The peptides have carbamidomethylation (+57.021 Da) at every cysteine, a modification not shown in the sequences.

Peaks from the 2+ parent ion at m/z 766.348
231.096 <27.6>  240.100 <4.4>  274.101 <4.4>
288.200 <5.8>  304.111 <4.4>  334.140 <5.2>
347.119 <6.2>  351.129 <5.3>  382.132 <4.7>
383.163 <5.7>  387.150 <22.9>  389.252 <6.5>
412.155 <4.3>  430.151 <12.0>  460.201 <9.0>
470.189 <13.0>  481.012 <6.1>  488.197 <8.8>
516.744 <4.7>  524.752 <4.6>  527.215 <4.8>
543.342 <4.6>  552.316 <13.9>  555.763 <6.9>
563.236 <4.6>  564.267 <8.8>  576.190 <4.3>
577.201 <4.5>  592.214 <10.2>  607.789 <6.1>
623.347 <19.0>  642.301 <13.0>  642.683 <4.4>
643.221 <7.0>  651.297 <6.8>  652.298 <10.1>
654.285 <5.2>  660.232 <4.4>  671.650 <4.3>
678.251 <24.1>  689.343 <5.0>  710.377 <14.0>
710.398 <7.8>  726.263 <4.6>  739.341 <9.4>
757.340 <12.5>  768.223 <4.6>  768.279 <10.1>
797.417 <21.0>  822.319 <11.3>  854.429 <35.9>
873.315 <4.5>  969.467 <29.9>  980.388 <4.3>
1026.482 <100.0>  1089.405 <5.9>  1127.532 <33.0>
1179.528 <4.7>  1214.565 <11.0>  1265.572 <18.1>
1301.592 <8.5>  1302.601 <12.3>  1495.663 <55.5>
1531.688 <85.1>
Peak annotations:
* 288.20 = y2 +IR
* 389.25 = y3 +T
* 552.32 = y4 +Y
* 623.35 = y5 +A
* 710.38 = y6 +S
* 797.42 = y7 +S
* 854.43 = y8 +G
* 969.47 = y9 +D
* 1026.48 = y10 +G
* 1127.53 = y11 +T
* 564.27 = y11 2+
* 1214.57 = y12 +S
* 607.79 = y12 2+
* 1301.59 = y13 +S
* 651.30 = y13 2+
* 231.10 = b2 +TE
* 563.24 = b6
* 678.25 = b7 +D
* 822.32 = b9 +GS
* 980.39 = b11 +SA
* 555.76 = y11-NH3 2+
* 642.30 = y13-H2O 2+
* 387.15 = b4-H2O
* 488.20 = b5-H2O
* 757.34 = parent-H2O 2+
* 1531.69 = parent
* 274.10 = internal-TGD
* 304.11 = internal-ESS
* 347.12 = internal-DGSS
* 1302.60 = y13 isotope
Call: TESSTGDGSSAYTIR (99%)
Formula: C61H98N18O28
Share of listed intensity explained: 68%
Backbone bonds with an ion: 12 of 14
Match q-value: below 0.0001
Precursor neutral mass: 1530.681 Da
Order not shown by the fragments: T1-E2, I14-R15

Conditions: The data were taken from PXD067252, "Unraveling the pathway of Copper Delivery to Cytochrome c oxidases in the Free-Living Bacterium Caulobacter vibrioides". Sample organism: Caulobacter vibrioides NA1000. Sample conditions: strain: NA1000; material: whole cells. The protease used was trypsin. Instrument used: timsTOF Pro.